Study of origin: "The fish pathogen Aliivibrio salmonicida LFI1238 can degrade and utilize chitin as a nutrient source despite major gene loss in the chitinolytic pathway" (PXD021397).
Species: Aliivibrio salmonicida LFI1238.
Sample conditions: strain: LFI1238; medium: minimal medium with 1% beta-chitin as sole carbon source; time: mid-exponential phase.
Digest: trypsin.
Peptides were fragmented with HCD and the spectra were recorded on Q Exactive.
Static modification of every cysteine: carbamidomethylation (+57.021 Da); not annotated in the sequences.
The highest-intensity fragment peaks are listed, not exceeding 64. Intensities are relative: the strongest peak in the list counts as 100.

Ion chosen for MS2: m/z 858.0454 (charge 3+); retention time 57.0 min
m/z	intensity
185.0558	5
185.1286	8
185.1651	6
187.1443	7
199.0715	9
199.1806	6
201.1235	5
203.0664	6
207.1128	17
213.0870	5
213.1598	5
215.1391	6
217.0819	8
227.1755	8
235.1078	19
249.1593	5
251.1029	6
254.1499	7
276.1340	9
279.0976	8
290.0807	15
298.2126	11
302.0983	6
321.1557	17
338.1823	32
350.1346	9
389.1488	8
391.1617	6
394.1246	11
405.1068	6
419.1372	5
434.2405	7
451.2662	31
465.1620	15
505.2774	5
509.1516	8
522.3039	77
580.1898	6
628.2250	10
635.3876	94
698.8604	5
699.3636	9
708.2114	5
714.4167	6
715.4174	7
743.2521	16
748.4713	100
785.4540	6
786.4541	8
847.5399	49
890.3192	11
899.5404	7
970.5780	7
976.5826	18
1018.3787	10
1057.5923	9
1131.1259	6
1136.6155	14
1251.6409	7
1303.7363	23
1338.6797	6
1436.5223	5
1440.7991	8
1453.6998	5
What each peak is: 338.1823 y2 +YR, 451.2662 y3 +L, 522.3039 y4 +A, 635.3876 y5 +L, 748.4713 y6 +I, 847.5399 y7 +V, 976.5826 y8 +E, 1136.6155 y9 +C, 1251.6409 y10 +D, 1338.6797 y11 +S, 1453.6998 y12 +D, 235.1078 b2 +YA, 350.1346 b3 +D, 465.1620 b4 +D, 628.2250 b5 +Y, 743.2521 b6 +D, 890.3192 b7 +F, 1018.3787 b8 +Q, 1436.5223 b12, 321.1557 y2-NH3, 434.2405 y3-NH3, 505.2774 y4-NH3, 207.1128 a2, 185.0558 int DS-H2O, 185.1286 int LA, 185.1651 int VI-CO, 199.0715 int TD-H2O, 199.1806 int IL-CO, 203.0664 int DS, 213.1598 int VI, 217.0819 int TD, 227.1755 int IL, 251.1029 int DY-CO, 276.1340 int FQ, 279.0976 int DY, 290.0807 int CE, 298.2126 int ILA, 302.0983 int ADD, 389.1488 int CEV, 391.1617 int DFQ, 394.1246 int DDY, 405.1068 int DCE, 509.1516 int DDYD
Best match: YADDYDFQTDSDCEVILALYR - 99%
Modifications: only the fixed ones | Mass error: +1.3 ppm | Matched intensity: 83% | Bonds covered: 18 of 20 | Protein: asparagine synthase (glutamine-hydrolyzing) (asnB, B6EHL2) | Taxon: Aliivibrio salmonicida | Measured neutral mass: 2571.114 Da